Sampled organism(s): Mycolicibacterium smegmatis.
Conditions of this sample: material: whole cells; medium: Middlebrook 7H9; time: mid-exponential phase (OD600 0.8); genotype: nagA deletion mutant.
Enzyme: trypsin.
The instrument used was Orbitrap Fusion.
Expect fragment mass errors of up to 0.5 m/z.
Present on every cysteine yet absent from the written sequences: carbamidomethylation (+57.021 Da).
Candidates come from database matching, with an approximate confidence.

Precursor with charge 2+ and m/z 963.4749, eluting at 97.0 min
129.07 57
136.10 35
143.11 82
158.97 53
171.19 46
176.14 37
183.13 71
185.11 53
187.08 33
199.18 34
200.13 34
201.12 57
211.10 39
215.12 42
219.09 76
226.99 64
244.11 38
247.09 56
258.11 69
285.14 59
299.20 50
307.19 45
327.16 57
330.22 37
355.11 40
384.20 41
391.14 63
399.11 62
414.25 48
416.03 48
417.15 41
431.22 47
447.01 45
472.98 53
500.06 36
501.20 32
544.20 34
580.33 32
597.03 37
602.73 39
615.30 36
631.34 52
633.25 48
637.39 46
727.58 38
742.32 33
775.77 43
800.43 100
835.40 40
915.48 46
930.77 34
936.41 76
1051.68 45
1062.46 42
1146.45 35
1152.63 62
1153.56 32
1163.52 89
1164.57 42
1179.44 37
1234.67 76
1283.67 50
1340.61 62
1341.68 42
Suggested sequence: VFEPLGMTDTGFSIGAAGR
Confidence in the match: very high, 99%
Other possibilities: none found
Chemical formula: C85H132N22O27S; Theoretical neutral mass: 1924.9353 Da; Mass error: -0.0 ppm; Matched intensity: 25%
Assigned peaks: a2 = 219.09, b2 = 247.09, y3-H2O = 285.14, y5 = 431.22, y6 = 544.20, y7 = 631.34, y15++ = 727.58, y9 = 835.40, y10 = 936.41, y11 = 1051.68, y12 = 1152.63, y12 M+1 = 1153.56, y13 = 1283.67, y14 = 1340.61, y14 M+1 = 1341.68